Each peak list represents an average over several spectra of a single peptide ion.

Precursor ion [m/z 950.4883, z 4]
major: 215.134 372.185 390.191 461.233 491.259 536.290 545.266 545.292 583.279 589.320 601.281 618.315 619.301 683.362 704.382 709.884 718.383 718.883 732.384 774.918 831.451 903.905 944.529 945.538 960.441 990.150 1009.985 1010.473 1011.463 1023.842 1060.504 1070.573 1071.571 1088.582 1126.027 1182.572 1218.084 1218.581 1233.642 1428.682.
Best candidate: EIFATGIVLGSYLALMTVIFFWAMHKTDFFSDK
ID confidence: 90%
Modifications: none | Chemical formula: C183H268N38O46S2 | Matched intensity: 71% | Bond coverage: 13 of 32
Peak labels: 215.134 a2 | 372.185 b3-H2O | 461.233 b4 | 619.301 b6 | 704.382 a7 | 732.384 b7 | 831.451 b8 | 903.905 y14 2+ | 944.529 b9 | 945.538 b9 M+1 | 960.441 y15 2+ | 990.150 y25 3+ | 1009.985 y16 2+ | 1010.473 y16 2+ M+1 | 1060.504 y17 2+ | 1070.573 b11-H2O | 1071.571 b11-H2O M+1 | 1088.582 b11 | 1126.027 y18 2+ | 1182.572 y19 2+ | 1218.084 y20 2+ | 1218.581 y20 2+ M+1 | 1233.642 b12-H2O

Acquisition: The sample comes from Zea mays. Fragmented using CID.